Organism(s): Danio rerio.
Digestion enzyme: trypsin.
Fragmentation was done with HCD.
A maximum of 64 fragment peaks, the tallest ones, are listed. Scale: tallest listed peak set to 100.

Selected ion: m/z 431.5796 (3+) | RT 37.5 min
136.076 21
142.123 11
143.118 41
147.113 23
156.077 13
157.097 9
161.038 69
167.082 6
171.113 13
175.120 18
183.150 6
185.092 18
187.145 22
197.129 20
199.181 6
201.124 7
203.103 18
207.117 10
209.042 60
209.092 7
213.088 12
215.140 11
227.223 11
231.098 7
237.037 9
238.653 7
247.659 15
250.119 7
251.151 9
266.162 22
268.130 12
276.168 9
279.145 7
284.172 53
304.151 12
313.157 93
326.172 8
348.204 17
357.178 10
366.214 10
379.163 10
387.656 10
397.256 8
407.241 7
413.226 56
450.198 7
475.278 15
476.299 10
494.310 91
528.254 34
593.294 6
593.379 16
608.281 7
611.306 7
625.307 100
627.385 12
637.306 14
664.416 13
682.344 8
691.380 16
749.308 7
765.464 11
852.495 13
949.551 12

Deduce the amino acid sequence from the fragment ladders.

With a charge of 3+, the precursor at m/z 431.5796 amounts to 1291.717 Da as a neutral molecule.

Reading the y ions from the C-terminus, with water plus a proton (19.018) as the start:
y1 147.113: +128.095 = K
y2 284.172: +137.059 = H
y3 397.256: +113.084 = L/I
y4 494.310: +97.054 = P
y5 593.379: +99.069 = V
y6 664.416: +71.037 = A
y7 765.464: +101.048 = T
y8 852.495: +87.031 = S
y9 949.551: +97.056 = P
Gap between the last y ion and the whole peptide (MH+): 343.17 = residues left unassigned

The steps fix [gap 343.17]PSTAVPLHK, where a mass stands for residues that they leave open. Read L as L or I.

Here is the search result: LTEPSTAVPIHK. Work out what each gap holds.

343.17 Da is LTE, whose residues add up to 343.174.
Whole peptide: calculated 1291.714 Da, measured 1291.717.

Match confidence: confident
Labelled peaks:
ion	m/z
y1	147.113
a2	187.145
b2-H2O	197.129
b2	215.140
y4(2+)	247.659
y2-H2O	266.162
y2	284.172
b3-H2O	326.172
internal-PIH	348.204
internal-PSTA	357.178
y3	397.256
y9(2+)	475.278
y4-H2O	476.299
y4	494.310
y5	593.379
b6-H2O	611.306
y6	664.416
b7-H2O	682.344
y7	765.464
y8	852.495
y9	949.551